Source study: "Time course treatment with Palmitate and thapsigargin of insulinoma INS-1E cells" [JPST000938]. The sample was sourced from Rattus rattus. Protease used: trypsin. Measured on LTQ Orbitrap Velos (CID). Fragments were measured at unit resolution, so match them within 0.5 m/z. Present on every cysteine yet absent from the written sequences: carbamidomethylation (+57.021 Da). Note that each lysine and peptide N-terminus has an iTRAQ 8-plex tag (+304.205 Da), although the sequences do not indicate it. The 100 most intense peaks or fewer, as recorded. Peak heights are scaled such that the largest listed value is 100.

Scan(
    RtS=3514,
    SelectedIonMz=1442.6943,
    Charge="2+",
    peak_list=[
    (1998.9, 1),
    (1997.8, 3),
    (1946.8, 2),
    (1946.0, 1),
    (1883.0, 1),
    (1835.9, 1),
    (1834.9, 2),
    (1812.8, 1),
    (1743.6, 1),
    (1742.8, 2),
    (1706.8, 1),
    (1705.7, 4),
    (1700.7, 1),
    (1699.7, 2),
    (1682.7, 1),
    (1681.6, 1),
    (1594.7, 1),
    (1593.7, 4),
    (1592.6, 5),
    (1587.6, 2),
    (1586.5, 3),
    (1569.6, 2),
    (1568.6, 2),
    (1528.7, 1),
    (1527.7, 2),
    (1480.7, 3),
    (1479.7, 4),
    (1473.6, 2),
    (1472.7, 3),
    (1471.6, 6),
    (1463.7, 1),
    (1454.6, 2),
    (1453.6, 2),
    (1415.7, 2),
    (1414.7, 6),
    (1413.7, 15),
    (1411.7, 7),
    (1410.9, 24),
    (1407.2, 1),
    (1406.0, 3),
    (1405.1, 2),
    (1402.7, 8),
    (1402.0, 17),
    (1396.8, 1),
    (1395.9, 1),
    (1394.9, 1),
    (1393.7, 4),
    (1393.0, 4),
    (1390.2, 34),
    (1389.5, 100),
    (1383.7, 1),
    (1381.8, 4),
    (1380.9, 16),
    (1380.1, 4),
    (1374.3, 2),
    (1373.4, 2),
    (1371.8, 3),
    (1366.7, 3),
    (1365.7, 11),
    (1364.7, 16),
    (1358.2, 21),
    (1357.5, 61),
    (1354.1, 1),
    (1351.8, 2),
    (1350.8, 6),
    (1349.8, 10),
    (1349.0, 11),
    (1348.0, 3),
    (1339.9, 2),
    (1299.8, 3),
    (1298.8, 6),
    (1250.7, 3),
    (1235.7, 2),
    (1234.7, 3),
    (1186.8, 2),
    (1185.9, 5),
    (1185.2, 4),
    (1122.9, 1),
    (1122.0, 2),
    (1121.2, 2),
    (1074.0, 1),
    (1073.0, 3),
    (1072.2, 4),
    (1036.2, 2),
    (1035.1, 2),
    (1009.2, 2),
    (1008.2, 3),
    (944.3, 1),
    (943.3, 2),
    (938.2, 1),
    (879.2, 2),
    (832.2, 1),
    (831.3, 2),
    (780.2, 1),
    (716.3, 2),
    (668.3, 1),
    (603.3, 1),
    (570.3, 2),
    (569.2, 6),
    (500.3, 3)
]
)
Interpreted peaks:
- y11, 1357.5
- y12, 1471.6
- y13, 1586.5
- b8, 1298.8
- b9, 1413.7
- b8 13C, 1299.8
- b9 13C, 1414.7
- y12 13C, 1472.7
- y13 13C, 1587.6
Candidate: SQM(+15.99)IYEIIDNSQGFYVCP(+15.99)VER [30%]
Neutral mass: 2883.374 Da